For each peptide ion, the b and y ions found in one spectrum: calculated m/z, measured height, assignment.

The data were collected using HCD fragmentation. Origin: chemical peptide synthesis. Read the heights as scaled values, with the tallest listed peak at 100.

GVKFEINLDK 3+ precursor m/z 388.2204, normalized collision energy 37
<pre>
147.1128:55 y1
157.0972:16 b2
245.1370:1 y4++
262.1397:100 y2
285.1921:7 b3
375.2238:30 y3
432.2605:26 b4
489.2667:31 y4
561.3031:28 b5
602.3508:6 y5
674.3872:2 b6
731.3934:3 y6
878.4618:4 y7
</pre>

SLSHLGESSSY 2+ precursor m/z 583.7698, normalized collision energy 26
<pre>
182.0812:100 y1
201.1234:12 b2
269.1132:91 y2
288.1554:1 b3
356.1452:8 y3
362.6848:2 b7++
406.2009:5 b8++
425.2143:7 b4
443.1772:5 y4
449.7169:3 b9++
493.2329:7 b10++
538.2984:18 b5
540.2538:1 y10++
572.2198:1 y5
595.3198:6 b6
629.2413:3 y6
724.3624:33 b7
742.3254:2 y7
811.3945:30 b8
879.3843:2 y8
898.4265:38 b9
966.4163:21 y9
985.4585:42 b10
</pre>

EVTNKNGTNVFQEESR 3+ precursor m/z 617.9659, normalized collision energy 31
<pre>
175.1190:6 y1
229.1183:11 b2
262.1510:14 y2
372.1878:6 b7++
391.1936:17 y3
398.1852:8 y6++
520.2361:39 y4
648.2947:63 y5
704.8444:6 y12++
761.8658:3 y13++
795.3632:100 y6
812.3897:21 y14++
844.4159:2 b8
894.4316:12 y7
958.4589:12 b9
1008.4745:10 y8
1057.5272:2 b10
1166.5437:3 y10
1280.5865:3 y11
</pre>

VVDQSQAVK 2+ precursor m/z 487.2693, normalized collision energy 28
<pre>
147.1128:19 y1
199.1441:23 b2
437.7351:8 y8++
532.3090:11 y5
660.3675:14 y6
775.3945:100 y7
874.4629:17 y8
</pre>